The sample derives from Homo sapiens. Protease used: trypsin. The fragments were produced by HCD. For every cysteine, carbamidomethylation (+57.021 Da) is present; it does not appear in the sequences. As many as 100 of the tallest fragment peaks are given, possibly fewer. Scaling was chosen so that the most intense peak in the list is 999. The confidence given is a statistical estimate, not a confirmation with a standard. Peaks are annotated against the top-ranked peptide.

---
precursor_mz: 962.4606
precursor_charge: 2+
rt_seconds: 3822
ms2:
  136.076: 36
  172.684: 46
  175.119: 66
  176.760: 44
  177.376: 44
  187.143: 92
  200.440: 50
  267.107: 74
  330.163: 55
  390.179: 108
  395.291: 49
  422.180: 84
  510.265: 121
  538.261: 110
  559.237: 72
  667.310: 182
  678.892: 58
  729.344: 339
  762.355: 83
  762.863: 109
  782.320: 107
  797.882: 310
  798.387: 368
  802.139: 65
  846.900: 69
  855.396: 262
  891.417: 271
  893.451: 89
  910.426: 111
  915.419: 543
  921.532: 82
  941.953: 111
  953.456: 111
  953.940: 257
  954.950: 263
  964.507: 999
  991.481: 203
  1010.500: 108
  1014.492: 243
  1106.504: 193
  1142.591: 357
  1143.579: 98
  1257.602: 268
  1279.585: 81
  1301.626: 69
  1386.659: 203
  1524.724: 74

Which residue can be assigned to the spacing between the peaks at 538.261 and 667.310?
Delta = 129.049; match: glutamate (E) (residue mass 129.043).

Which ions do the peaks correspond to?
y1 +R at 175.119 | y3 +CS at 422.180 | y4 +H at 559.237 | y6 +GL at 729.344 | y7 +W at 915.419 | y8 +V at 1014.492 | y9 +K at 1142.591 | y10 +D at 1257.602 | y11 +E at 1386.659 | y12 2+ +H at 762.355 | y13 2+ +A at 797.882 | y14 2+ +D at 855.396 | b3 +TLD at 330.163 | b5 +AH at 538.261 | b6 +E at 667.310 | b7 +D at 782.320 | b8 +K at 910.426 | b9-H2O at 991.481 | a2 at 187.143 | a5 at 510.265 | parent-H2O 2+ at 953.456 | parent-NH3 2+ at 953.940 | int HE at 267.107 | y12 2+ 13C at 762.863 | y13 2+ 13C at 798.387

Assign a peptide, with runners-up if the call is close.
- TLDAHEDKVWGLHCSR 99%

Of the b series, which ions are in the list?
b3, b5, b6, b7 and b8.

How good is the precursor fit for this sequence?
Theoretical m/z = 962.4601, thus error = +0.5 ppm.